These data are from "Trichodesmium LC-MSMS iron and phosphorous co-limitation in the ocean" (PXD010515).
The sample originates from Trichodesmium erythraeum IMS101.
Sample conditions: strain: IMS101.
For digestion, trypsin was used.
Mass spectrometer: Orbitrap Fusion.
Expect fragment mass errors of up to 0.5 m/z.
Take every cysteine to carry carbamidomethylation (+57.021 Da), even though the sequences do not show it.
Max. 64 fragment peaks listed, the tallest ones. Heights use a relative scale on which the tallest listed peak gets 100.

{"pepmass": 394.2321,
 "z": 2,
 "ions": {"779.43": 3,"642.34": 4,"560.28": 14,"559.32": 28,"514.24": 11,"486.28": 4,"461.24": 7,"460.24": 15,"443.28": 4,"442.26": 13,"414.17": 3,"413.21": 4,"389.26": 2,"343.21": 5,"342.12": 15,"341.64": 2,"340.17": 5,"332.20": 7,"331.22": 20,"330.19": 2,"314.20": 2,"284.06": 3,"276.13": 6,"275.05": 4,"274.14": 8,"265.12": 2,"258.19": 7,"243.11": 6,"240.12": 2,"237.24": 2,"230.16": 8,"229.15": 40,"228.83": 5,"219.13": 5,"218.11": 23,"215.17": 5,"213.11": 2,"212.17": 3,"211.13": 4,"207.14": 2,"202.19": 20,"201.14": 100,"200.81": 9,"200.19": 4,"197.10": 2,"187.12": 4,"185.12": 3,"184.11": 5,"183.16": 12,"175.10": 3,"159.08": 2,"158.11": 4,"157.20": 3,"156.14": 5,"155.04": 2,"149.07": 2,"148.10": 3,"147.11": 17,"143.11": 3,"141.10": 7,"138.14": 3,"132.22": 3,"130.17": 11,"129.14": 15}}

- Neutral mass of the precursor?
  In daltons, 786.450, from (m/z − 1.00728) × 2.

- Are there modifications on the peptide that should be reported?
  No, none to report.

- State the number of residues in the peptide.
  Number of residues: 7.

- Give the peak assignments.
  147.11 -> y1; 218.11 -> y2; 331.22 -> y3; 460.24 -> y4; 559.32 -> y5; 229.15 -> b2; 129.14 -> y1-H2O; 200.19 -> y2-H2O; 314.20 -> y3-NH3; 442.26 -> y4-H2O; 211.13 -> b2-H2O; 201.14 -> a2

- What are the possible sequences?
  #1 DLVELAK: 99%

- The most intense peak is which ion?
  m/z 201.14: a2, the first 2 residues (DL), charge 1+, minus CO.